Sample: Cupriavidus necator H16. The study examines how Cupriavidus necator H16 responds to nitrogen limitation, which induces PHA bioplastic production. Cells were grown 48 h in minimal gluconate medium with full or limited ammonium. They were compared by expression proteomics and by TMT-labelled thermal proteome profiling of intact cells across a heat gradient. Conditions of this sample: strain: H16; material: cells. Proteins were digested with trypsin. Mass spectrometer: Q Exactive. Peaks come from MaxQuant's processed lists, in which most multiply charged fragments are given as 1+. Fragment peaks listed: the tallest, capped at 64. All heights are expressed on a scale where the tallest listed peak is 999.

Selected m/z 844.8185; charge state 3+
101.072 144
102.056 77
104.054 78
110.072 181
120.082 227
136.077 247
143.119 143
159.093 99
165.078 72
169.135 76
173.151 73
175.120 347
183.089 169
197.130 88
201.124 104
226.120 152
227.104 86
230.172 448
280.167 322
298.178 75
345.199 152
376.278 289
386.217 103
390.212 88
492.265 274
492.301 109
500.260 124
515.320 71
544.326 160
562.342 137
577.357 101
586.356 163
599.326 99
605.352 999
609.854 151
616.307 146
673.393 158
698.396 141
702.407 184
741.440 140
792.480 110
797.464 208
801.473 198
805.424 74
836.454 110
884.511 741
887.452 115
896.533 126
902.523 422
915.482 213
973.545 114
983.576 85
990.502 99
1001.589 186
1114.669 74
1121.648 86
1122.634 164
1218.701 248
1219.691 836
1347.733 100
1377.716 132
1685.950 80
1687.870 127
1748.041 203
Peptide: [+229.1629]-DFIPVTVIAQ[+0.9840]PPQVVVVNPNR [very likely, 85%]; or [+229.1629]-DFIPVTVIAQPPQ[+0.9840]VVVVNPNR [long shot, 10%]
The doubt is over which residue is modified.
PTMs: a TMT 6/10/11-plex tag on the N-terminus and deamidation on Q10; Molecular formula: C114[13C]4H191N28[15N]O32; Calculated mass: 2531.4314 Da; Precursor mass error: +0.9 ppm; Share of listed intensity explained: 58%; Protein's organism: Cupriavidus necator; Neutral mass: 2531.434 Da
Fragment assignments (top candidate):
m/z 101.072: immonium Q
m/z 120.082: immonium F
m/z 169.135: int PV-CO
m/z 175.120: y1
m/z 197.130: int PV
m/z 201.124: int VT
m/z 226.120: int PQ
m/z 227.104: int Q[+0.9840]P
m/z 230.172: tag ion
m/z 280.167: int PVT-H2O
m/z 298.178: int PVT
m/z 345.199: b1
m/z 386.217: y3
m/z 492.265: b2
m/z 500.260: y4
m/z 577.357: a3
m/z 599.326: y5
m/z 605.352: b3
m/z 609.854: y11++
m/z 698.396: y6
m/z 702.407: b4
m/z 797.464: y7
m/z 801.473: b5
m/z 884.511: b6-H2O
m/z 896.533: y8
m/z 902.523: b6
m/z 983.576: b7-H2O
m/z 1001.589: b7
m/z 1114.669: b8
m/z 1121.648: y10
m/z 1218.701: y11
m/z 1347.733: y12